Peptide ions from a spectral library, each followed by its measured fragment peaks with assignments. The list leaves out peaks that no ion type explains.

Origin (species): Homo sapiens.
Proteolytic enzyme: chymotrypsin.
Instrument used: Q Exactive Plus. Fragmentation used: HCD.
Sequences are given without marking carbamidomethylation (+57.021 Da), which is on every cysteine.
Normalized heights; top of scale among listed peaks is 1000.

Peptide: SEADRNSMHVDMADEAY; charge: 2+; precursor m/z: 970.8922
110.071 ... 85 (immonium H); 136.076 ... 31 (immonium Y)
182.081 ... 80 (y1); 187.071 ... 32 (internal-AD)
201.086 ... 33 (internal-EA); 217.082 ... 49 (b2)
245.076 ... 76 (internal-DE); 247.074 ... 43 (internal-DM)
253.118 ... 53 (y2); 316.113 ... 146 (internal-EAD)
318.111 ... 62 (internal-DMA); 387.150 ... 76 (internal-ADEA)
433.138 ... 67 (internal-DMAD); 447.153 ... 36 (internal-MADE)
514.714 ... 260 (b9(2+)); 564.248 ... 171 (b10(2+))
621.762 ... 935 (b11(2+)); 673.285 ... 152 (b6)
687.281 ... 341 (b12(2+)); 713.792 ... 34 (b13-H2O(2+))
722.800 ... 335 (b13(2+)); 760.321 ... 52 (b7)
771.307 ... 64 (b14-H2O(2+)); 780.313 ... 1000 (b14(2+))
835.829 ... 59 (b15-H2O(2+)); 844.834 ... 853 (b15(2+))
862.849 ... 46 (y15(2+)); 863.362 ... 81 (a8)
871.344 ... 50 (b16-H2O(2+)); 871.847 ... 59 (b16-NH3(2+))
880.353 ... 524 (b16(2+)); 891.360 ... 274 (b8)
961.884 ... 95 (prec-H2O(2+)); 1000.426 ... 48 (a9)
1028.419 ... 298 (b9); 1050.417 ... 93 (y9)
1099.492 ... 115 (a10); 1127.488 ... 322 (b10)
1242.514 ... 183 (b11); 1373.553 ... 61 (b12)
1444.594 ... 33 (b13); 1559.623 ... 40 (b14)
Estimated confidence: 0.99

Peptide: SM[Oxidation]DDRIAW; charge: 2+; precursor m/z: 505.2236
104.053 ... 840 (immonium M); 159.092 ... 592 (immonium W)
171.077 ... 607 (b2-CH4SO); 205.097 ... 661 (y1)
235.075 ... 163 (b2); 276.134 ... 214 (y2)
473.226 ... 356 (prec-CH4SO(2+)); 621.227 ... 305 (b5)
660.342 ... 235 (y5); 741.350 ... 212 (b7-CH4SO)
775.372 ... 1000 (y6); 805.353 ... 327 (b7)
Estimated confidence: 0.99

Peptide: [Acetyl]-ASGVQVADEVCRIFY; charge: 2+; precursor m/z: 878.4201
114.055 ... 47 (b1); 120.081 ... 727 (immonium F)
129.102 ... 54 (internal-GV-CO); 136.075 ... 57 (immonium Y)
157.097 ... 35 (internal-GV); 182.081 ... 117 (y1)
183.076 ... 85 (b2-H2O); 200.139 ... 61 (internal-VQ-CO)
228.134 ... 135 (internal-VQ); 233.164 ... 53 (internal-IF-CO)
240.097 ... 585 (b3-H2O); 244.129 ... 86 (internal-SGV)
258.108 ... 979 (b3); 261.158 ... 59 (internal-IF)
285.155 ... 83 (internal-GVQ); 299.171 ... 45 (internal-QVA)
317.139 ... 48 (internal-CR); 329.149 ... 351 (y2)
329.182 ... 288 (a4); 339.165 ... 43 (b4-H2O)
357.176 ... 1000 (b4); 372.188 ... 132 (internal-SGVQ)
467.223 ... 46 (b5-H2O); 485.234 ... 223 (b5)
584.303 ... 327 (b6); 598.334 ... 126 (y4)
655.340 ... 71 (b7); 691.333 ... 45 (y11-H2O(2+))
758.363 ... 174 (y5); 857.432 ... 110 (y6)
986.474 ... 147 (y7); 1101.501 ... 215 (y8)
1172.538 ... 508 (y9); 1271.607 ... 239 (y10)
1314.610 ... 238 (b12); 1381.660 ... 36 (y11-H2O)
1382.644 ... 87 (y11-NH3); 1427.693 ... 220 (b13)
Estimated confidence: 0.99